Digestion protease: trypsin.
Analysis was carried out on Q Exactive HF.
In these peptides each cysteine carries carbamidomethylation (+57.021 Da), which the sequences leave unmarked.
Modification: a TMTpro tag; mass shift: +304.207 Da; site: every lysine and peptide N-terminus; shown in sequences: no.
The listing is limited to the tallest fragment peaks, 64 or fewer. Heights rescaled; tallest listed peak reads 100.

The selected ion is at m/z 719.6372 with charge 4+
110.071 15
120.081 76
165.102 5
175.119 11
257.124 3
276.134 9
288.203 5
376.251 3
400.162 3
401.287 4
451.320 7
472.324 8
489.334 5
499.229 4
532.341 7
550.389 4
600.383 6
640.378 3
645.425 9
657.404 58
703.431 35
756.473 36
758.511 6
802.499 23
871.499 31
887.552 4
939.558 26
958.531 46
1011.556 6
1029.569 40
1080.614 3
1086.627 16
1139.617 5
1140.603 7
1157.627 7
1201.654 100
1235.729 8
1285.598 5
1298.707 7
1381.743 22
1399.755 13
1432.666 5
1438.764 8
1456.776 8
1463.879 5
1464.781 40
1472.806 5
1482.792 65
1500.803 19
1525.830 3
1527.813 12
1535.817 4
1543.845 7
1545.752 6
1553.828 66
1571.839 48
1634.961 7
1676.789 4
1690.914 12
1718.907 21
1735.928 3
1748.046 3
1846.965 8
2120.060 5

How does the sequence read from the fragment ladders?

For precursor m/z 719.6372 and charge 4+: neutral mass 2874.520 Da.

Here is the y series, read from the C-terminus and starting from water plus a proton (19.018):
y1 175.119: +156.101 = R
y2 288.203: +113.084 = L/I
y3 401.287: +113.084 = L/I
y4 472.324: +71.037 = A
y5 600.383: +128.059 = Q
y6 657.404: +57.021 = G
y7 756.473: +99.069 = V
y8 871.499: +115.026 = D
y9 958.531: +87.032 = S
y10 1029.569: +71.038 = A
y11 1157.627: +128.058 = Q
Final y -> MH+: 1717.90 = an unassigned stretch

The b-ion series, read from the N-terminus, with a start of 1.007 (one proton):
b1 376.251: +375.244 = A with the terminal +304.21
b2 489.334: +113.083 = L/I
b4 703.431: +214.097 = a gap that could be D + V
b5 802.499: +99.068 = V
b6 939.558: +137.059 = H
b7 1086.627: +147.069 = F
b8 1201.654: +115.027 = D
b9 1298.707: +97.053 = P
b10 1399.755: +101.048 = T
b11 1500.803: +101.048 = T
b12 1571.839: +71.036 = A
b13 1718.907: +147.068 = F
b14 1846.965: +128.058 = Q
b 2120.060: +273.095 = a gap that could be C(+57.02) + L/I, or S + W

Combined: AL<gap 214.097>VHFDPTTAFQASDVGQALLR. These steps give only the mass of each gap. Read L as L or I.

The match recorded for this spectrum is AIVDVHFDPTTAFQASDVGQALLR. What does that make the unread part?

214.097 = VD (calculated 214.095)
Whole peptide: calculated 2874.520 Da, measured 2874.520.

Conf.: 99%
Interpreted peaks:
175.119  y(1) +R
288.203  y(2) +L
401.287  y(3) +L
472.324  y(4) +A
600.383  y(5) +Q
657.404  y(6) +G
756.473  y(7) +V
871.499  y(8) +D
958.531  y(9) +S
1029.569  y(10) +A
1157.627  y(11) +Q
376.251  b(1) +A
489.334  b(2) +I
703.431  b(4) +VD
802.499  b(5) +V
939.558  b(6) +H
1086.627  b(7) +F
1201.654  b(8) +D
1298.707  b(9) +P
1399.755  b(10) +T
1500.803  b(11) +T
1571.839  b(12) +A
1718.907  b(13) +F
1846.965  b(14) +Q
2120.060  b(17) +ASD
640.378  y(6)-NH3
1011.556  y(10)-H2O
1139.617  y(11)-H2O
1140.603  y(11)-NH3
1381.743  b(10)-H2O
1482.792  b(11)-H2O
1553.828  b(12)-H2O
1472.806  a(11)
1543.845  a(12)
1690.914  a(13)
257.124  int GQA
276.134  int FQ
400.162  int HFD
499.229  int DVHF
110.071  immonium H
120.081  immonium F